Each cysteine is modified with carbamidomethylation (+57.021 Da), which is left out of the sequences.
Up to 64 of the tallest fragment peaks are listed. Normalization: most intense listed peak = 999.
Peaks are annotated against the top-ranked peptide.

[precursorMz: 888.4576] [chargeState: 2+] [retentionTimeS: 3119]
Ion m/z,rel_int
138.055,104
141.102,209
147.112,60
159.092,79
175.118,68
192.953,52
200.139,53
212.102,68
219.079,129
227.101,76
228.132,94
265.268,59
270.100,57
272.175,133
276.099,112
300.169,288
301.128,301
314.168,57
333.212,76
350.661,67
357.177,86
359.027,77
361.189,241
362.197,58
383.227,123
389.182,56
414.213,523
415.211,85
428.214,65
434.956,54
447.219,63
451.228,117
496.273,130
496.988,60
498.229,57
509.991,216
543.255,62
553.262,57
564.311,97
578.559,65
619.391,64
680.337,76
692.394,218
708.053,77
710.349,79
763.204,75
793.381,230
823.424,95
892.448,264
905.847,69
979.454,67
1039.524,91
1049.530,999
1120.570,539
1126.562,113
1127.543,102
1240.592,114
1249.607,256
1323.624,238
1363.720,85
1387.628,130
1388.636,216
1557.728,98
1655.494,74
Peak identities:
147.11: y1
333.21: y3
496.27: y4
692.39: y6
1049.53: y9
1120.57: y10
1249.61: y11
300.17: b2
414.21: b3
710.35: b6-NH3
272.18: a2
314.17: LEA internal
357.18: NLE internal
428.21: NLEA internal
447.22: PVYS internal
543.26: WNLE internal
159.09: imm W
Ranking:
1) IWNLEAPEMPVYSVK | high
Chemical formula: C83H126N18O23S
Calculated mass: 1774.8964 Da
Share of listed intensity explained: 42%
Backbone bonds with an ion: 9 of 14
From protein: Dynein axonemal assembly factor 10 (DNAAF10, Q96MX6)
Species: Homo sapiens
Observed mass: 1774.901 Da

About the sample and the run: Species of origin: Homo sapiens. Dissociation method: HCD.